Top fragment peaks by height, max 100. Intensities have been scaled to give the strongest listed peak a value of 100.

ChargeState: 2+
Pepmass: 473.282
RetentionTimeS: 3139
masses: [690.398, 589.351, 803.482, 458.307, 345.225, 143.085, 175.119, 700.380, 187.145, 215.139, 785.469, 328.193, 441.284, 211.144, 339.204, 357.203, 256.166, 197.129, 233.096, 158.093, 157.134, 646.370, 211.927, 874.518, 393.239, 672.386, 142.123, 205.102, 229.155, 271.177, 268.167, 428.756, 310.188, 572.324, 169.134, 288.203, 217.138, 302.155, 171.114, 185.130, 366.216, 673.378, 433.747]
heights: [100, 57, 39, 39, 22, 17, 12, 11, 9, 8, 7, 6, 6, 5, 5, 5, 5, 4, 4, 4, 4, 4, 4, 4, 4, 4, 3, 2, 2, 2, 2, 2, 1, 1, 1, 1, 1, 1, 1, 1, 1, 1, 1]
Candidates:
* AALTMIGLR, probability 99%
PTMs: none
Chemical formula: C41H76N12O11S
Calculated monoisotopic mass: 944.5477 Da
Cleavages seen: 8 of 8
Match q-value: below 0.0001
Taxon: Brucella abortus
Observed mass: 944.549 Da
Order not shown by the fragments: none
Peak assignments:
- 175.119: y1
- 288.203: y2
- 345.225: y3
- 458.307: y4
- 589.351: y5
- 690.398: y6
- 803.482: y7
- 874.518: y8
- 256.166: b3
- 158.093: y1-NH3
- 271.177: y2-NH3
- 441.284: y4-NH3
- 572.324: y5-NH3
- 672.386: y6-H2O
- 673.378: y6-NH3
- 785.469: y7-H2O
- 393.239: y7-H2O++
- 428.756: y8-H2O++
- 339.204: b4-H2O
- 157.134: internal-AL-CO
- 171.114: internal-IG
- 185.130: internal-AL
- 187.145: internal-LT-CO
- 197.129: internal-LT-H2O
- 205.102: internal-TM-CO
- 215.139: internal-LT
- 233.096: internal-TM
- 302.155: internal-MIG

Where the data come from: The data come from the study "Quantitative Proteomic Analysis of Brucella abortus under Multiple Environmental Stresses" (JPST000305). Sample organism: Brucella abortus. Cells were washed, sonicated in lysis buffer, then proteins were reduced, alkylated and trypsin-digested in solution. Nano-LC C18, 195 min gradient, Q Exactive HF, data-dependent top-15 HCD, label-free quantification with Proteome Discoverer/SEQUEST. Sample details: strain: 104-M; material: cells. Proteolytic enzyme: trypsin.